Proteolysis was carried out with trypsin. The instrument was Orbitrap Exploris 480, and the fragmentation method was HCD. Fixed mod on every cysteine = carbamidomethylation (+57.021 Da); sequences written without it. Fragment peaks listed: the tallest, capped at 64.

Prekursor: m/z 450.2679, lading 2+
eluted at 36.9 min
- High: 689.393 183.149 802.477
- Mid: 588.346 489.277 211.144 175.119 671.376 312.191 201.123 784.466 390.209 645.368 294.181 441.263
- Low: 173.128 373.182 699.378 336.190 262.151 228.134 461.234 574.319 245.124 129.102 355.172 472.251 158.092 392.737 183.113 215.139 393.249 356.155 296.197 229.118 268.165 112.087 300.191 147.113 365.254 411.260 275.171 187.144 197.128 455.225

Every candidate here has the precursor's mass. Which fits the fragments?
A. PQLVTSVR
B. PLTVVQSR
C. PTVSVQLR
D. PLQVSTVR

Answer: B, PLTVVQSR. The b and y ion matches total 2 for A, 10 for B, 2 for C and 4 for D.

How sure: 0.99
Assigned peaks:
- 112.087: imm. R-NH3
- 158.092: y1-NH3
- 173.128: int(TV-CO)
- 175.119: y1
- 183.113: int(TV-H2O)
- 183.149: a2
- 187.144: int(LT-CO)
- 197.128: int(LT-H2O)
- 201.123: int(TV)
- 211.144: b2
- 215.139: int(LT)
- 228.134: int(VQ)
- 245.124: y2-NH3
- 262.151: y2
- 294.181: b3-H2O
- 300.191: int(TVV)
- 312.191: b3
- 373.182: y3-NH3
- 390.209: y3
- 392.737: y7-H2O++
- 393.249: b4-H2O
- 411.260: b4
- 441.263: p-H2O++
- 472.251: y4-NH3
- 489.277: y4
- 588.346: y5
- 671.376: y6-H2O
- 689.393: y6
- 784.466: y7-H2O
- 802.477: y7